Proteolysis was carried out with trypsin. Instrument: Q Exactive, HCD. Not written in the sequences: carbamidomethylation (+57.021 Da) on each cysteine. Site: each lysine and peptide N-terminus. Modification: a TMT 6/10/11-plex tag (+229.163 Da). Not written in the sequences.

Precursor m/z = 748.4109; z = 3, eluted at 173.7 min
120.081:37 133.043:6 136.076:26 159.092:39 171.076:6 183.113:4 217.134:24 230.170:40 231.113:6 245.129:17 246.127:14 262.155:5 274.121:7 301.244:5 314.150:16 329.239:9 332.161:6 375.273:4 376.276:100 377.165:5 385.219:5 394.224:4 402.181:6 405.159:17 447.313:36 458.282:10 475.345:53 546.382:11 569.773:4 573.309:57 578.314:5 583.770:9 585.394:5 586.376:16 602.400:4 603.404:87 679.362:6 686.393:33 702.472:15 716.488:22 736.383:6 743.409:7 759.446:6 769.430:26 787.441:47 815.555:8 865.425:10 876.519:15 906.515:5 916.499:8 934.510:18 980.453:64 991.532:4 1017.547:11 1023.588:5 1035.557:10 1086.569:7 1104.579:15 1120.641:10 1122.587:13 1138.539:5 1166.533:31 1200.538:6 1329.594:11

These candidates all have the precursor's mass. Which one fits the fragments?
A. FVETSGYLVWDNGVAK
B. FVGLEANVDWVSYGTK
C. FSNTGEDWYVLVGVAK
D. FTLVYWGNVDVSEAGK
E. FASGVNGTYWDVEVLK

C
Match counts for b and y ions: 4 for A, 1 for B, 13 for C, 2 for D and 1 for E.

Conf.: secure
Annotated peaks:
y1: 376.28
y2: 447.31
y3: 546.38
y4: 603.40
y5: 702.47
y6: 815.56
b3: 578.31
b4: 679.36
b5: 736.38
b6: 865.43
b7: 980.45
b8: 1166.53
b9: 1329.59
y4-H2O: 585.39
y4-NH3: 586.38
a8: 1138.54
imm. F: 120.08
imm. Y: 136.08
imm. W: 159.09
tag ion: 230.17